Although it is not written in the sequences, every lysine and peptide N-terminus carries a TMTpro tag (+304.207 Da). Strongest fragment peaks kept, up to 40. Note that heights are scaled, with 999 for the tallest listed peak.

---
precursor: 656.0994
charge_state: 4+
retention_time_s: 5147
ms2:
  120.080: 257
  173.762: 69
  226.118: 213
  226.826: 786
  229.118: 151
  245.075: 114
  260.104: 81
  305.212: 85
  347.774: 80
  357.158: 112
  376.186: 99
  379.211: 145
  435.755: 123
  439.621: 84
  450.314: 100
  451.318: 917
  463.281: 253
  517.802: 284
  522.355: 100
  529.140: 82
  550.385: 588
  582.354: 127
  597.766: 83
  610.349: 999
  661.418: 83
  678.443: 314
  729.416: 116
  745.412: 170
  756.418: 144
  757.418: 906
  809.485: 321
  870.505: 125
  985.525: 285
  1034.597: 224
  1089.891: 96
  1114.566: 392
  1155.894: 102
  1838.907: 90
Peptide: GTFFLDEIGDTSPQMQVK, 0.99
PTMs: only the fixed ones; Intensity explained: 75%; Bonds covered: 11 of 17; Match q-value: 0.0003; Organism: Bdellovibrio bacteriovorus; Neutral mass: 2620.368 Da; Stretches of unproven order: G1-T2, I8-S12, P13-Q14
Ion assignments:
- imm F, 120.080
- internal-PQ, 226.118
- internal-LD, 229.118
- internal-DE, 245.075
- internal-QM, 260.104
- tag ion, 305.212
- internal-PQM, 357.158
- internal-FLD, 376.186
- y(1), 451.318
- b(2), 463.281
- y(6)(2+), 517.802
- y(2), 550.385
- a(3), 582.354
- b(3), 610.349
- y(3)-NH3, 661.418
- y(3), 678.443
- b(4), 757.418
- y(4), 809.485
- b(5), 870.505
- b(6), 985.525
- y(6), 1034.597
- b(7), 1114.566

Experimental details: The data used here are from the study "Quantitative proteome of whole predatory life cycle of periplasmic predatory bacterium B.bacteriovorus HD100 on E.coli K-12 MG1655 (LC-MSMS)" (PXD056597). Source species: Bdellovibrio bacteriovorus HD100. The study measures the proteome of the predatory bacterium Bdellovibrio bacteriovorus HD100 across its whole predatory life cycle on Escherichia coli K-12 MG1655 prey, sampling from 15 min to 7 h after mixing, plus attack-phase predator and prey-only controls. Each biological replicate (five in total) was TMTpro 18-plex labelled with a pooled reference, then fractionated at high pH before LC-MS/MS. Sample details: strain: HD100 and K-12 MG1655; material: cell pellet; genotype: wild type; medium: Ca/HEPES buffer. Proteins were subjected to digestion with trypsin. MS used: Orbitrap Fusion Lumos.